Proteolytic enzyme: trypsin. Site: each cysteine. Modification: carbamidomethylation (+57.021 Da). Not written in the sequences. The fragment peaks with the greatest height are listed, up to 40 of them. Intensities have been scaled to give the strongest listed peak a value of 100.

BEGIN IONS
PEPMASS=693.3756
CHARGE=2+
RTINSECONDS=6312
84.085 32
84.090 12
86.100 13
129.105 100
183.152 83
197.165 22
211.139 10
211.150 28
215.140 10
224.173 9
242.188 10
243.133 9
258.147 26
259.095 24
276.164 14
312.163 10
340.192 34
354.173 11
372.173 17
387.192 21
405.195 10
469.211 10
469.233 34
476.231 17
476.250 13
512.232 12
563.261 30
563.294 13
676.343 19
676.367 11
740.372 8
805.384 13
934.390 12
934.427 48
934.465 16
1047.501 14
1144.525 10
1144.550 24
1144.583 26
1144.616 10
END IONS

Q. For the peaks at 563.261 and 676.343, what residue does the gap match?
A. The gap amounts to 113.082; the matching residue is leucine or isoleucine (L/I) at residue mass 113.084.

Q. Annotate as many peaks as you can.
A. y3 +EEK 405.195; y4 +A 476.231; y5 +S 563.261; y6 +L 676.343; y7 +E 805.384; y8 +E 934.427; y9 +I 1047.501; y10 +P 1144.550; b2 +KI 242.188; y2-18 258.147; b2-18 224.173; internal IEE 372.173

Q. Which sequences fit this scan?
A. KIPIEELSAEEK (99%)

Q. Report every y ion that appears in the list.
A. y3, y4, y5, y6, y7, y8, y9 and y10.

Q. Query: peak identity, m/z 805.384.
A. The peak at m/z 805.384 belongs to y7, i.e. the last 7 residues (ELSAEEK), charge 1+.